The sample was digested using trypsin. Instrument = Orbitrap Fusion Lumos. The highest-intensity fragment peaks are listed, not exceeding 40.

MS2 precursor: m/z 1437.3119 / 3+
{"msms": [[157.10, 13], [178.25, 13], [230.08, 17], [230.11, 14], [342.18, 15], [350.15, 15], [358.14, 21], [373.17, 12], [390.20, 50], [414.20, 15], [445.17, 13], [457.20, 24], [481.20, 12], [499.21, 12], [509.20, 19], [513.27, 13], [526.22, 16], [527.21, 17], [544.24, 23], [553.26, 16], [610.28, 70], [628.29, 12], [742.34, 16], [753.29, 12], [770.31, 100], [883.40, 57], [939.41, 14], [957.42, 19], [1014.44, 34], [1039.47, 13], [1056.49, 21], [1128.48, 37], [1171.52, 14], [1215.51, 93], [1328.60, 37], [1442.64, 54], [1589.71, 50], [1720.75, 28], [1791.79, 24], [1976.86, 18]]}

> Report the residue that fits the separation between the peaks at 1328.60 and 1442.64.
The residue matching the gap of 114.04 is asparagine (N), residue mass 114.04.

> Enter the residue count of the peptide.
Length: 38 residues.

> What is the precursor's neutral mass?
4308.914 Da, the result of (m/z minus 1.00728) times 3.

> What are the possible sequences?
#1 VGANDSPTSQVDNDNKYWITQGQAMFNLSNMLC[Carbamidomethyl]GYNEK | 98%

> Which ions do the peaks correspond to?
b2 157.10, int. ND 230.08, int. TQ 230.11, b4 342.18, int. YW 350.15, int. GAND 358.14, y3-17 373.17, y3 390.20, int. PTSQ 414.20, b5 457.20, y8-17(2+) 499.21, int. PTSQV 513.27, b6-18 526.22, b6-17 527.21, b6 544.24, y4 553.26, y5 610.28, int. PTSQVD 628.29, b8 742.34, y6-17 753.29, y6 770.31, y7 883.40, b10-18 939.41, b10 957.42, y8 1014.44, b11-17 1039.47, b11 1056.49, y9 1128.48, b12 1171.52, y10 1215.51, y11 1328.60, y12 1442.64, y13 1589.71, y14 1720.75, y15 1791.79, y17 1976.86

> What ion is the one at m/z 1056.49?
m/z 1056.49 represents b11, namely the first 11 residues (VGANDSPTSQV), charge 1+.

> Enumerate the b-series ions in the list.
b2, b4, b5, b6, b8, b10, b11 and b12.

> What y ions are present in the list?
y3, y4, y5, y6, y7, y8, y9, y10, y11, y12, y13, y14, y15 and y17.

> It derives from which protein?
Cell envelope biogenesis protein OmpA (CLI71_03595, A0A2A6EGI4), residues 95 to 132.